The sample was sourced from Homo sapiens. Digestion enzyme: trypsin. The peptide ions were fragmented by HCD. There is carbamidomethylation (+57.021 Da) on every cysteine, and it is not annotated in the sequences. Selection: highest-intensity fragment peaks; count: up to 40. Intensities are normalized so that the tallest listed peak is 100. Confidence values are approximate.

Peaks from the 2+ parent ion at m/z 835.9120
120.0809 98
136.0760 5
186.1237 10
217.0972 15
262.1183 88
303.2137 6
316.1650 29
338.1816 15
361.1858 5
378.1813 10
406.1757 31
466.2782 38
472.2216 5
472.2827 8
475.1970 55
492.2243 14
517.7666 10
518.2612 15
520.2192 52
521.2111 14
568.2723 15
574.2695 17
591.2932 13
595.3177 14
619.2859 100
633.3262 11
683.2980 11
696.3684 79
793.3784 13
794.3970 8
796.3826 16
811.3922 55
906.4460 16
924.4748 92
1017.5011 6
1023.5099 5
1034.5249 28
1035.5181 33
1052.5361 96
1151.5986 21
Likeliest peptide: (pyro)-QFFNVQLDTEYRK
Chance of being right: 0.99
Alternative assignments: none in contention
Modifications: cyclisation to pyroglutamate on the N-terminus | Molecular formula: C77H111N19O23 | Mass error: -0.3 ppm | Share of listed intensity explained: 79% | Bonds covered: 9 of 12 | Protein: StAR-related lipid transfer protein 7, mitochondrial (STARD7, Q9NQZ5) | Taxon: Homo sapiens | Neutral mass: 1669.809 Da | Order not fixed by the main ion series: Q1-F3, R12-K13
Annotated peaks: b5 (619.29) | Imm-F (120.08) | y8 (1052.54) | y7 (924.47) | FN internal (262.12) | y5 (696.37) | y6 (811.39) | b4 (520.22) | y3 (466.28) | y8-NH3 (1035.52) | b3 (406.18) | y8-H2O (1034.52) | y9 (1151.60) | y8-NH3++ (518.26) | y4 (595.32) | a4 (492.22) | a5 (591.29) | y6-H2O (793.38) | y10++ (633.33) | y8-H2O++ (517.77) | a3 (378.18) | y2 (303.21) | FNV internal (361.19) | Imm-Y (136.08)